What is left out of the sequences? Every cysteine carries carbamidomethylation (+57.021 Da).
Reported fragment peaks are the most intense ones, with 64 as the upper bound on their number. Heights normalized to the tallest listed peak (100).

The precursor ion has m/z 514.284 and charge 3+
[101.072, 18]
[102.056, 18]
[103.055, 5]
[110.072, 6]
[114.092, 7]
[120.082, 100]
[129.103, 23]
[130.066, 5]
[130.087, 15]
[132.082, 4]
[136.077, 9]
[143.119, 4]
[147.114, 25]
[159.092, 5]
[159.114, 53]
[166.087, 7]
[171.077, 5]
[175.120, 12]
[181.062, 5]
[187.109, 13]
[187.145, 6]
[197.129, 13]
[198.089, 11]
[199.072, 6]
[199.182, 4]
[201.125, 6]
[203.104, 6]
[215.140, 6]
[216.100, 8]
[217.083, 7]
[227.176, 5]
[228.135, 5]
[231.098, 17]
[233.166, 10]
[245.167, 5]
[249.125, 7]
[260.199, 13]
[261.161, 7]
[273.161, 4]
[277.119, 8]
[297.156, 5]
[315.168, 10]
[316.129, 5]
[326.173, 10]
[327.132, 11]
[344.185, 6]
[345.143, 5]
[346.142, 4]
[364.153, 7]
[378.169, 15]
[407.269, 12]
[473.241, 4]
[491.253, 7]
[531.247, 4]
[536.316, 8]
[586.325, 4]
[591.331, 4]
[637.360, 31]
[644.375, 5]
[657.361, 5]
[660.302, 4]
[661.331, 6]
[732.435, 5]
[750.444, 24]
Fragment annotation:
| m/z | ion |
|---|---|
| 147.114 | y1 +K |
| 260.199 | y2 +L |
| 407.269 | y3 +F |
| 536.316 | y4 +E |
| 637.360 | y5 +T |
| 750.444 | y6 +L |
| 187.109 | b2 +SV |
| 315.168 | b3 +Q |
| 531.247 | b5 +SE |
| 129.103 | y1-H2O |
| 130.087 | y1-NH3 |
| 732.435 | y6-H2O |
| 297.156 | b3-H2O |
| 660.302 | b6-H2O |
| 159.114 | a2 |
| 187.145 | int(LT-CO) |
| 197.129 | int(LT-H2O) |
| 198.089 | int(QS-H2O) |
| 199.072 | int(SE-H2O) |
| 199.182 | int(IL-CO) |
| 203.104 | int(TE-CO) |
| 215.140 | int(LT) |
| 216.100 | int(QS) |
| 217.083 | int(SE) |
| 227.176 | int(IL) |
| 228.135 | int(VQ) |
| 231.098 | int(TE) |
| 233.166 | int(FI-CO) |
| 249.125 | int(EF-CO) |
| 261.161 | int(FI) |
| 277.119 | int(EF) |
| 326.173 | int(LTE-H2O) |
| 327.132 | int(QSE-H2O) |
| 344.185 | int(LTE) |
| 345.143 | int(QSE) |
| 346.142 | int(SEF-H2O) |
| 364.153 | int(SEF) |
| 378.169 | int(TEF) |
| 491.253 | int(LTEF) |
| 101.072 | imm(Q) |
| 102.056 | imm(E) |
| 120.082 | imm(F) |
What it could be:
#1 SVQSEFILTEFLK (0.99)
Formula: C72H113N15O22
Matched intensity: 82%
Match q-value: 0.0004
Source protein: acetyl-CoA C-acyltransferase (POT1, A0A1D8PRL6)
Organism: Candida albicans
Observed mass: 1539.830 Da

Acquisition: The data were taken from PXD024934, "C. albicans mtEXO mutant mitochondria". Species of origin: Candida albicans. Experimental condition: material: isolated mitochondria; extract: FASP trypsin digest. The proteins were cleaved with trypsin. Instrument: LTQ Orbitrap Elite (fragmentation by HCD).